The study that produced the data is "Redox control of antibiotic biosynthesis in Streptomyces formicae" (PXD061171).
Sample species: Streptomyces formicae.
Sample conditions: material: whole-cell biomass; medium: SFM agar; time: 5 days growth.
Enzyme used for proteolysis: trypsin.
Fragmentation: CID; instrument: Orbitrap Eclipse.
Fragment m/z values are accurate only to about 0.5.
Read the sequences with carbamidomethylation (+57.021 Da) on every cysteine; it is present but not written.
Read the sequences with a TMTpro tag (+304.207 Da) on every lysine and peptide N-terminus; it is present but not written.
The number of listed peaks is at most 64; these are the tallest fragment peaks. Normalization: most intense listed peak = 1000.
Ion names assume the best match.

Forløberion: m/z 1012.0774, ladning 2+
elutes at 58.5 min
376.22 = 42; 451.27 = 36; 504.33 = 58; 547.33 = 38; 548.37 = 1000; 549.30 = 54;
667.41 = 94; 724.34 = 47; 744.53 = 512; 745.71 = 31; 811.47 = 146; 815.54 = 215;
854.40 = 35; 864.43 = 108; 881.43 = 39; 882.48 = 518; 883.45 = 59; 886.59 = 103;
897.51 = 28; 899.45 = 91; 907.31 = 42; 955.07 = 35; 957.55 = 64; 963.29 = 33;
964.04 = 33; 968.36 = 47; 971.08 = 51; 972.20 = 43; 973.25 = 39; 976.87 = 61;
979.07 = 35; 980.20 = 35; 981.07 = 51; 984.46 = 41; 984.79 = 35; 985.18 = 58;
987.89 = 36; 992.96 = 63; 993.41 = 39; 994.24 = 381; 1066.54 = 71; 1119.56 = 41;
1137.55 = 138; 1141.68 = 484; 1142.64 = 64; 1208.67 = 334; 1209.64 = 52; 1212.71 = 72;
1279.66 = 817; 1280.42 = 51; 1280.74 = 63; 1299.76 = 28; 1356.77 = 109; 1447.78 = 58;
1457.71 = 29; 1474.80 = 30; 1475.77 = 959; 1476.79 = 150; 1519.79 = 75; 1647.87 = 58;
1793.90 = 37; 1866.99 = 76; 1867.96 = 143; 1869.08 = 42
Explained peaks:
376.22 → b1
451.27 → y1
504.33 → b3
548.37 → y2
549.30 → y2 iso1
667.41 → b4
724.34 → b5
744.53 → y4
745.71 → y4 iso1
811.47 → b6
815.54 → y5
854.40 → a7
864.43 → b7-H2O
882.48 → b7
883.45 → b7 iso1
886.59 → y6
957.55 → y7
1066.54 → b9
1119.56 → b10-H2O
1137.55 → b10
1141.68 → y9
1142.64 → y9 iso1
1208.67 → b11
1209.64 → b11 iso1
1212.71 → y10
1279.66 → b12
1299.76 → y11
1356.77 → y12
1447.78 → a14
1457.71 → b14-H2O
1475.77 → b14
1476.79 → b14 iso1
1519.79 → y13
1647.87 → y15
Proposed sequence: AGAYGSAPSAAAPVPK
Match confidence: 0.99
Modified residues: only the fixed ones
Elemental formula: C79[13C]14H149N19[15N]4O26
Monoisotopic mass: 2022.1395 Da
Precursor mass error: +0.4 ppm
Bond coverage: 12 of 15
Source protein: Peptidoglycan-binding protein (KY5_1652c, A0A291Q4H4)
Location: 114-129
Precursor neutral mass: 2022.140 Da
Order not shown by the fragments: G2-A3, P8-S9, P13-V14